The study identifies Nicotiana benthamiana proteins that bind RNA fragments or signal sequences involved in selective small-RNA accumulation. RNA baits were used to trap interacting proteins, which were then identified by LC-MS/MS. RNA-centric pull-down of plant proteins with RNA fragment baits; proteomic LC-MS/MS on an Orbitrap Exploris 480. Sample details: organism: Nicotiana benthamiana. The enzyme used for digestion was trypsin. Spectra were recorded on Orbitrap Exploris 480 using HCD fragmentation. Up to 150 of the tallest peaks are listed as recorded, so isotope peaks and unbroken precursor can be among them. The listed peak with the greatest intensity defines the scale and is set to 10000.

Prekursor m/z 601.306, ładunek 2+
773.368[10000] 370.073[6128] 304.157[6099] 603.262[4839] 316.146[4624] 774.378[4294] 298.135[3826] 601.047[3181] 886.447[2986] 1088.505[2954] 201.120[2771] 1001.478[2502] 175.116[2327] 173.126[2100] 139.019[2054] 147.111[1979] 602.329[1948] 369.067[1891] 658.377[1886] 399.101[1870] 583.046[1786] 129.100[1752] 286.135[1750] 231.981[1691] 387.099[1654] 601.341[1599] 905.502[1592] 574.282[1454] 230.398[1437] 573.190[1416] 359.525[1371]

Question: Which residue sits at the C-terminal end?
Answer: Arginine, written R.

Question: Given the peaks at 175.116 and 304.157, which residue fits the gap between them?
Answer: The match is glutamate (E): gap 129.041, residue mass 129.043.

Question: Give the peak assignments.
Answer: a2 173.126 | y1 175.116 | b2 201.120 | int(DLG) 286.135 | b3-18 298.135 | y2 304.157 | b3 316.146 | y5 603.262 | y7 773.368 | y7 isotope 774.378 | y8 886.447 | y9 1001.478 | y10 1088.505

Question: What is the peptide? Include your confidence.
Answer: LSDLGLSPDER [99%]

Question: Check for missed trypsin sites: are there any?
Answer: None were missed.

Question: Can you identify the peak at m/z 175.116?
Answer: It is y1 at m/z 175.116: the last residue (R), charge 1+.

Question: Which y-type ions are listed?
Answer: y1, y2, y5, y7, y8, y9 and y10.

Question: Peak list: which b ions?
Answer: b2 and b3.